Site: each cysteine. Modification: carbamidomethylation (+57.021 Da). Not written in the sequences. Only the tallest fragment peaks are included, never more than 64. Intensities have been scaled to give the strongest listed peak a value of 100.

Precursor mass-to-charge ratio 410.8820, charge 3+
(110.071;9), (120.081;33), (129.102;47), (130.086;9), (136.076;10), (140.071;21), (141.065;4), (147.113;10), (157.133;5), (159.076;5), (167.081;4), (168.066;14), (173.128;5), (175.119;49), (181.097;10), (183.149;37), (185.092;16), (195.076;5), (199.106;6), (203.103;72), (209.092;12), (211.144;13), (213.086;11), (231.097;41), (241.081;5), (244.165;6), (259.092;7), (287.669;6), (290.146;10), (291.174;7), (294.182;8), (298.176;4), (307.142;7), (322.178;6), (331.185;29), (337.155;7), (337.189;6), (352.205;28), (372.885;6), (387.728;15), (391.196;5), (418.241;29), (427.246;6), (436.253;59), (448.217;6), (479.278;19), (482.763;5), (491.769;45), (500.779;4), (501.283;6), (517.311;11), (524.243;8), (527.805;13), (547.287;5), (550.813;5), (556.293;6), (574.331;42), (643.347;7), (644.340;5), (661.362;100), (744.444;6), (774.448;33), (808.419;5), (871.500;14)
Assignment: TEEPLSGVKDR
How sure: firm, 99%
Also possible: none
Modified residues: none
Elemental formula: C51H87N15O20
Calculated mass: 1229.6252 Da
Explained intensity: 64%
Order taken from the database: T1-E2
Fragment assignments: [(175.119, "y1"), (183.149, "internal PL-CO"), (203.103, "a2"), (211.144, "internal PL"), (213.086, "b2-H2O"), (231.097, "b2"), (241.081, "internal EE-H2O"), (259.092, "internal EE"), (287.669, "y5^2"), (290.146, "y2"), (291.174, "y8^3"), (298.176, "internal PLS"), (322.178, "y6-H2O^2"), (331.185, "y6^2"), (387.728, "y7^2"), (418.241, "y3"), (427.246, "y8-H2O^2"), (436.253, "y8^2"), (491.769, "y9-H2O^2"), (500.779, "y9^2"), (517.311, "y4"), (556.293, "y10-H2O^2"), (574.331, "y5"), (643.347, "y6-H2O"), (644.340, "y6-NH3"), (661.362, "y6"), (774.448, "y7"), (871.500, "y8")]

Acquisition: The technique used to fragment the peptides was HCD. These are synthetic peptides, not a digest.